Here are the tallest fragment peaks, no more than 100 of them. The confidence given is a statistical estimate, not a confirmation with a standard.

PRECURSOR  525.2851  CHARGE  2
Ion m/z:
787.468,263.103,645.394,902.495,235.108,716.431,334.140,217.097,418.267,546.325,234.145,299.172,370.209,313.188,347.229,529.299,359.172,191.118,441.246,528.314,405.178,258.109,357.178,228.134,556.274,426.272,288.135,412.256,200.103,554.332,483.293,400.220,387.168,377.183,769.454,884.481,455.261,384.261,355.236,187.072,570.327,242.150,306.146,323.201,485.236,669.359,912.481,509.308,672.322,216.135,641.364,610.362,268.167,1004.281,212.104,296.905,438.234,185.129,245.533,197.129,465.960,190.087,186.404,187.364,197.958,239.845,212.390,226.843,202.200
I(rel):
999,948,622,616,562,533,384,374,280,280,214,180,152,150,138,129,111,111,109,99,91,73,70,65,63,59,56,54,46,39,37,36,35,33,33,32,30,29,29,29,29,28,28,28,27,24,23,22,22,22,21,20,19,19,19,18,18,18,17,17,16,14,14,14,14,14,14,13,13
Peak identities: 185.129 = int. AL, 187.072 = int. DA, 200.103 = int. QA, 216.135 = y2-H2O, 228.134 = int. VQ, 234.145 = y2, 235.108 = a2, 242.150 = int. AAV, 258.109 = int. DAA, 263.103 = b2, 299.172 = int. AVQ, 306.146 = a3, 313.188 = int. QAL, 323.201 = y6^2+, 334.140 = b3, 347.229 = y3, 357.178 = int. DAAV, 370.209 = int. AAVQ, 377.183 = a4, 387.168 = b4-H2O, 400.220 = int. QALS, 405.178 = b4, 412.256 = int. VQAL, 418.267 = y4, 528.314 = y5-H2O, 529.299 = y5-NH3, 546.325 = y5, 645.394 = y6, 716.431 = y7, 769.454 = y8-H2O, 787.468 = y8, 884.481 = y9-H2O, 902.495 = y9
Proposed sequence: FDAAVQALSK
Estimated confidence: 0.99
Modified residues: none
Calculated mass: 1048.5553 Da
Precursor mass error: +0.3 ppm
Matched intensity: 82%
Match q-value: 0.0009
Protein: Coatomer subunit alpha (COP1, P53622)
Location: 920-929
Species: Saccharomyces cerevisiae
Neutral mass: 1048.556 Da
Specificity: one end was not made by the enzyme

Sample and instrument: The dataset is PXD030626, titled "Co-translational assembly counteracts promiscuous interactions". Source species: Saccharomyces cerevisiae. Experimental condition: material: affinity pull-down eluate. Digestion: trypsin. Instrument of acquisition: Orbitrap Fusion Lumos. Fragment m/z values are singly charged equivalents where a charge could be assigned, and as recorded otherwise.